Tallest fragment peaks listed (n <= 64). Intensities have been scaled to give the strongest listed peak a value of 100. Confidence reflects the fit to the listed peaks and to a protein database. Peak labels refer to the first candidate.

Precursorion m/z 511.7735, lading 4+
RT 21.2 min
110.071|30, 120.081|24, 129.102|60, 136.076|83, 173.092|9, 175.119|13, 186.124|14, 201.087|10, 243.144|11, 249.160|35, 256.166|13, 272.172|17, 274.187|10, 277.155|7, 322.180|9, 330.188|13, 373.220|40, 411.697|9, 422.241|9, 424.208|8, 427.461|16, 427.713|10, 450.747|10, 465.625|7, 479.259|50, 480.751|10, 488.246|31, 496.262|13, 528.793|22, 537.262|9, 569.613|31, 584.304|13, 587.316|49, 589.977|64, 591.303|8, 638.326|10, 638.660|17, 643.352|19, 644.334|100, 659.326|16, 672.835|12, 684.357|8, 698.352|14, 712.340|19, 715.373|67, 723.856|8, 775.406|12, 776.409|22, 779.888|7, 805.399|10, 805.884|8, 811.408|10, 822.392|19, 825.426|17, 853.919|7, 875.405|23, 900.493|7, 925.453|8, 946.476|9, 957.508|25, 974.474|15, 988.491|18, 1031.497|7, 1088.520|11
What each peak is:
175.119 → y1 +R
272.172 → y2 +P
373.220 → y3 +T
488.246 → y4 +D
587.316 → y5 +V
715.373 → y6 +Q
422.241 → y7^2+ +K
900.493 → y8 +G
450.747 → y8^2+
957.508 → y9 +G
479.259 → y9^2+
528.793 → y10^2+ +V
589.977 → y16^3+
644.334 → y17^3+ +Y
277.155 → b2 +IY
825.426 → b7
988.491 → b8 +Y
698.352 → y6-NH3
249.160 → a2
186.124 → int. GK
243.144 → int. GGK
120.081 → imm F
136.076 → imm Y
Top hit: IYTRFSGYVGGKQVDTPR, probability 0.99
Elemental formula: C92H142N26O27; Monoisotopic mass: 2043.0538 Da; Precursor mass error: +5.4 ppm; Matched intensity: 56%; Backbone bonds with an ion: 13 of 17; Protein: Large ribosomal subunit protein uL13 (rplM, B2URH4); Location: 73-90; Species: Akkermansia muciniphila; Observed mass: 2043.065 Da

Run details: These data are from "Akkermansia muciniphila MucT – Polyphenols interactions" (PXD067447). The sample analysed here came from Akkermansia muciniphila ATCC BAA-835. Sample details: strain: MucT (ATCC BAA-835); material: cells; medium: basal medium; treatment: vehicle control; time: 12 h. Cleaved with trypsin. Instrument: Orbitrap Exploris 480 (fragmentation by HCD).